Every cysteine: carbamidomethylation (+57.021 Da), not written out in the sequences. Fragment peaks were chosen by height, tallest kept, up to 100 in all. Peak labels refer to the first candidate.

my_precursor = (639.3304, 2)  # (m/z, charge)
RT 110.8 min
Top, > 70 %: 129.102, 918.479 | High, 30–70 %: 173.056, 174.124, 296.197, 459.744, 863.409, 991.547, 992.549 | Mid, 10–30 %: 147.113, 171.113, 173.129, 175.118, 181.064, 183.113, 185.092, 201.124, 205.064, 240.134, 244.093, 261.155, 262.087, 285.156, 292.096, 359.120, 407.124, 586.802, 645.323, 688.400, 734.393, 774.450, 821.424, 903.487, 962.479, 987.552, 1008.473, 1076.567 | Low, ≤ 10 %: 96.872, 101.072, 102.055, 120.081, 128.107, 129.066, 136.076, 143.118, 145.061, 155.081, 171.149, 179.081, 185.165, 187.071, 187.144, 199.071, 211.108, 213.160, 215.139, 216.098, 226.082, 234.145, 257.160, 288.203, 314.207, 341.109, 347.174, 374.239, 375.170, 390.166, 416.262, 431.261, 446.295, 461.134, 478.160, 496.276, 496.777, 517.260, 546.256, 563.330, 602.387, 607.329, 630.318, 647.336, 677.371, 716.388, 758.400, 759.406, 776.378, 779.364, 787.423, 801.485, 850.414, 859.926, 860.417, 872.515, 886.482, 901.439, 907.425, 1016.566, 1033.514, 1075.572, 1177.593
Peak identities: 175.118 y1 +R, 288.203 y2 +I, 774.450 y8, 903.487 y9 +E, 1016.566 y10 +L, 205.064 b2 +M(ox)G, 262.087 b3 +G, 375.170 b4 +L, 347.174 a4, 607.329 prec-CH4SO^2, 630.318 prec-H2O^2, 102.055 immonium E
Rank 1: M(ox)GGLEGSAVTAIR (0.60); or another sequence or form (0.40)

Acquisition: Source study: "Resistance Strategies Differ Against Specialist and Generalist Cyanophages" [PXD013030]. Conditions of this sample: organism: Synechococcus; treatment: cyanophage infection. Protease: trypsin. Recorded with HCD fragmentation (instrument: Q Exactive).